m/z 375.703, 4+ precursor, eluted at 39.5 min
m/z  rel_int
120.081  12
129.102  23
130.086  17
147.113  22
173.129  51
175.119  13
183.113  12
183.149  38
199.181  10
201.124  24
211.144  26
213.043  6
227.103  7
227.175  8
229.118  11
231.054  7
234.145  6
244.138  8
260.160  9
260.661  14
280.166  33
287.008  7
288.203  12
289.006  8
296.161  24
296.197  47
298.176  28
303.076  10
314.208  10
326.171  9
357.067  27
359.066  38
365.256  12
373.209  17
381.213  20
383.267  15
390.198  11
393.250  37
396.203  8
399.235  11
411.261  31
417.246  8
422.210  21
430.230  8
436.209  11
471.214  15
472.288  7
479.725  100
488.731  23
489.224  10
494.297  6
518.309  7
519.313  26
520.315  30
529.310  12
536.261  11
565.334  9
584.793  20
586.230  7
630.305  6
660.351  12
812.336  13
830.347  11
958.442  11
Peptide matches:
#1 ISIPLDSNMRPEK 0.99
Mods: none
Elemental formula: C64H110N18O21S
Intensity explained: 60%
Species: Homo sapiens
Measured neutral mass: 1498.783 Da
Residues whose order the peaks leave open: I1-S2, D6-N8, P11-E12
Interpreted peaks: 479.725 = y(8)-H2O^2 | 173.129 = a(2) | 296.197 = b(3)-H2O | 183.149 = internal IP-CO | 393.250 = b(4)-H2O | 280.166 = internal SIP-H2O | 411.261 = b(4) | 298.176 = internal SIP | 211.144 = internal IP | 201.124 = b(2) | 129.102 = y(1)-H2O | 488.731 = y(8)^2 | 147.113 = y(1) | 422.210 = y(7)-H2O^2 | 584.793 = y(10)-H2O^2 | 130.086 = y(1)-NH3 | 373.209 = y(3) | 383.267 = a(4) | 529.310 = y(4) | 660.351 = y(5) | 183.113 = b(2)-H2O | 229.118 = internal LD | 958.442 = y(8)-H2O | 489.224 = internal SNMR | 314.208 = b(3) | 326.171 = internal PLD | 396.203 = y(10)^3 | 227.103 = internal PE

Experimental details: Biological source: Homo sapiens. Digestion enzyme: trypsin. Fragmentation type: HCD.